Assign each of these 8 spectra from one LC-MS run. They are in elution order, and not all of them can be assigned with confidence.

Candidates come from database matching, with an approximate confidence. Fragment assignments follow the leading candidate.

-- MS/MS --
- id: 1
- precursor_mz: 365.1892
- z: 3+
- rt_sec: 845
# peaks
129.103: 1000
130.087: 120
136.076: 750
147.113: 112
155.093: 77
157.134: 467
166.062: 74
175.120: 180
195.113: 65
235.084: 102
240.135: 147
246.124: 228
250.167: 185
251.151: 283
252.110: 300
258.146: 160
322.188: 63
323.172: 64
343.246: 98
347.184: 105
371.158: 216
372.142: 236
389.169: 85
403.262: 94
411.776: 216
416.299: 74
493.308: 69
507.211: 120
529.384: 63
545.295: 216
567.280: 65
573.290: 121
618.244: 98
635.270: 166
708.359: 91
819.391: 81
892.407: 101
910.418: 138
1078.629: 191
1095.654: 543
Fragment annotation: -
Ranking: no reliable match
Neutral mass: 1092.546 Da

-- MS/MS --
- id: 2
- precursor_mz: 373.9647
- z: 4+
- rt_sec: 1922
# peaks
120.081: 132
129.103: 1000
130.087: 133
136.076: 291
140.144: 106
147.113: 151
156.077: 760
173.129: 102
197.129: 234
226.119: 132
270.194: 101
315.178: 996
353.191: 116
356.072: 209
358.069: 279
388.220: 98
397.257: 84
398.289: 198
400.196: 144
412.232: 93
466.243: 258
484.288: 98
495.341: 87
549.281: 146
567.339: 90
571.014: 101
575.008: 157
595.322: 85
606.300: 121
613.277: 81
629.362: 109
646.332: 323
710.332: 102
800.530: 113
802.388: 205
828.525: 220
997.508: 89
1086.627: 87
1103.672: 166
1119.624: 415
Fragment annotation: 147.113 = y1 +K, 388.220 = y4 +GPS, 802.388 = y7 +HYN, 270.194 = b2 +RL, 398.289 = b3 +K, 495.341 = b4 +P, 828.525 = b7 +PVH, 129.103 = y1-H2O, 130.087 = y1-NH3, 800.530 = a7, 136.076 = imm. Y
Ranking:
#1 RLKPPVHYNGPSK (98%)
Elemental formula: C68H109N21O17 | Cleavages seen: 7 of 12 | Neutral mass: 1491.830 Da

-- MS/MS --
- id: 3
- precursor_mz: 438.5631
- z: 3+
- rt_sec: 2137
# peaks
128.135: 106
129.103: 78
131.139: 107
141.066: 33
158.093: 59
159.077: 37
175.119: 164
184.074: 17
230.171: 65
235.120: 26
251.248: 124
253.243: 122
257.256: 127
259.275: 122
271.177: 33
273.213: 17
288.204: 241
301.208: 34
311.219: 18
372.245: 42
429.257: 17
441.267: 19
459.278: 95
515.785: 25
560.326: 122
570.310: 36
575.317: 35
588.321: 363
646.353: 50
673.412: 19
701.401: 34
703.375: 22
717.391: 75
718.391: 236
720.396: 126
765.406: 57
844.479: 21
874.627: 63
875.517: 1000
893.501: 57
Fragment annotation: 765.406 = y5, 893.501 = y6 +K, 515.785 = y7++ +H, 159.077 = a2
Ranking:
#1 GEPHKFKREW (85%)
Elemental formula: C61H88N18O15 | Cleavages seen: 3 of 9 | Neutral mass: 1312.667 Da

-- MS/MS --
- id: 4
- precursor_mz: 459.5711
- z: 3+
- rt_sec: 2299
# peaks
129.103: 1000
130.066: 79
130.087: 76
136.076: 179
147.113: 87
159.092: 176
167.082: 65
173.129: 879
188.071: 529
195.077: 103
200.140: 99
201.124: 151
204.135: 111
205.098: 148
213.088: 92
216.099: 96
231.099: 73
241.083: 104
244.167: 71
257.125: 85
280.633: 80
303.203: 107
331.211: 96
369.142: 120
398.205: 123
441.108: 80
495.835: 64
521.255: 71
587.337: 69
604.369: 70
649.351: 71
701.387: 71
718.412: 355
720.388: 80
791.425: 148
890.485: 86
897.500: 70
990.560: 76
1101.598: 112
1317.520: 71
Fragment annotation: 205.098 = y1 +W, 521.255 = y4 +KGM, 649.351 = y5 +K, 720.388 = y6 +A, 791.425 = y7 +A, 990.560 = y9 +AK, 1101.598 = y10-NH3, 241.083 = b2-H2O, 369.142 = b3-H2O, 231.099 = a2, 159.092 = imm. W
Ranking:
#1 EEQAKAAKKGMW (99%)
Elemental formula: C60H97N17O18S | Cleavages seen: 6 of 11 | Neutral mass: 1375.691 Da

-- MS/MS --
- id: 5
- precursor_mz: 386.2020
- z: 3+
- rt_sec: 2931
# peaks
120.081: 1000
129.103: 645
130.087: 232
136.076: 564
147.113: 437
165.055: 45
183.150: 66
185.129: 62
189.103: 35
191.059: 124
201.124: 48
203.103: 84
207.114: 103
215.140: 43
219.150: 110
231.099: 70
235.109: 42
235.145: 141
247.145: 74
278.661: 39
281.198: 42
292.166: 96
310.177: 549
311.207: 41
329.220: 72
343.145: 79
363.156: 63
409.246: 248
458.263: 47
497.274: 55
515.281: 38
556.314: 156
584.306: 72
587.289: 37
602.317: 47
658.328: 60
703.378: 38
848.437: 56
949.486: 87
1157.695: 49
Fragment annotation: -
Ranking: no confident match
Neutral mass: 1155.584 Da
Part of the spectrum fits: KVTEGSFVYK (3+, m/z 386.54): 147.113 = y1, 310.177 = y2, 329.220 = b3, 409.246 = y3, 458.263 = b4, 515.281 = b5, 556.314 = y4, 602.317 = b6

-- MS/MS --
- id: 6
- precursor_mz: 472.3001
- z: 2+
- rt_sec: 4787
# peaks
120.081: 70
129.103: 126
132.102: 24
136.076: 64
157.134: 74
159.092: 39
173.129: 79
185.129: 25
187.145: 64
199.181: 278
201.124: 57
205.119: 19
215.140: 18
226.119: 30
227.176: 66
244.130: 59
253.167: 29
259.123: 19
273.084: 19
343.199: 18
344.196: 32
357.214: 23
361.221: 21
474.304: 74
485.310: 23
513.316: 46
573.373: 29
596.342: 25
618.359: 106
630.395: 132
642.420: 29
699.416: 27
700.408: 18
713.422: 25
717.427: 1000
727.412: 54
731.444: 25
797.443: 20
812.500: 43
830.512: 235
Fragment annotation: 205.119 = y2 +SV, 361.221 = y3 +R, 474.304 = y4 +I, 573.373 = y5 +V, 630.395 = y6 +G, 717.427 = y7 +S, 830.512 = y8 +L, 227.176 = b2 +IL, 344.196 = y3-NH3, 699.416 = y7-H2O, 812.500 = y8-H2O, 199.181 = a2, 173.129 = int(LS-CO), 201.124 = int(LS), 226.119 = int(SGV-H2O), 244.130 = int(SGV), 357.214 = int(LSGV)
Ranking:
#1 ILSGVIRSV (99%)
Elemental formula: C42H78N12O12 | Cleavages seen: 7 of 8 | Neutral mass: 942.586 Da

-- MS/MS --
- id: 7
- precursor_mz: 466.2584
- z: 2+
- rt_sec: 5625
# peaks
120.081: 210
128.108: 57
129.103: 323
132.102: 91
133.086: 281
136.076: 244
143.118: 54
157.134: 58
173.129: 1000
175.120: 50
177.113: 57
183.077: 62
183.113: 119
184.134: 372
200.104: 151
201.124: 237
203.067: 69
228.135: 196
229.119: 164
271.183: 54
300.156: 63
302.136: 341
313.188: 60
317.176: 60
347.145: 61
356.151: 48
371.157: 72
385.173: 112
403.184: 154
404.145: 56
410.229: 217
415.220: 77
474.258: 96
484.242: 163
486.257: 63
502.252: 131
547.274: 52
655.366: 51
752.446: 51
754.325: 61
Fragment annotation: -
Ranking: unassigned
Neutral mass: 930.502 Da

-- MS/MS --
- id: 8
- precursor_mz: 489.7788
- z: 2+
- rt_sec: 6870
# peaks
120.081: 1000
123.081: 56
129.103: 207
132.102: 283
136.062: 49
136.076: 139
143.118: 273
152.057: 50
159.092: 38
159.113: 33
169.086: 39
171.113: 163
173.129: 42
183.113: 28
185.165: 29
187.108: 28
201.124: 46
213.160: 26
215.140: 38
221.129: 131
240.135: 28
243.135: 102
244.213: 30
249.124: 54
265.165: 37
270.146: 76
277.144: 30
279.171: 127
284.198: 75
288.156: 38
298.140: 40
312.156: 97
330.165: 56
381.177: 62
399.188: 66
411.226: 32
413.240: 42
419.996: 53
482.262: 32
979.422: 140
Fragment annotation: 132.102 = y1 +L, 279.171 = y2 +F, 171.113 = b2 +AV, 284.198 = b3 +I, 413.240 = b4 +E, 482.262 = b5-H2O, 143.118 = a2, 159.113 = int(SV-CO), 173.129 = int(VT-CO), 183.113 = int(VT-H2O), 185.165 = int(VI-CO), 187.108 = int(SV), 201.124 = int(VT), 213.160 = int(VI), 215.140 = int(IE-CO), 221.129 = int(TF-CO), 243.135 = int(IE), 249.124 = int(TF), 270.146 = int(SVT-H2O), 288.156 = int(SVT), 312.156 = int(IES-H2O), 330.165 = int(IES), 120.081 = imm. F
Ranking:
#1 AVIESVTFL (85%)
Elemental formula: C46H75N9O14 | Cleavages seen: 5 of 8 | Neutral mass: 977.543 Da

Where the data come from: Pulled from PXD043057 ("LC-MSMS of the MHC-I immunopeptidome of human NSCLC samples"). The sample originates from Homo sapiens. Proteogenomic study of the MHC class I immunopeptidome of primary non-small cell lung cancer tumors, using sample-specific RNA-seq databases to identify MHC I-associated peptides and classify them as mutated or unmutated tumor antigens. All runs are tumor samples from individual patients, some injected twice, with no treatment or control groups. The sample: material: lung tumor tissue; clinical group: non-small cell lung carcinoma; extract: MHC class I immunoprecipitation (W6/32), eluted peptides. Peptides analyzed as is, no protease digest. Measurements were performed with orbitrap as the instrument.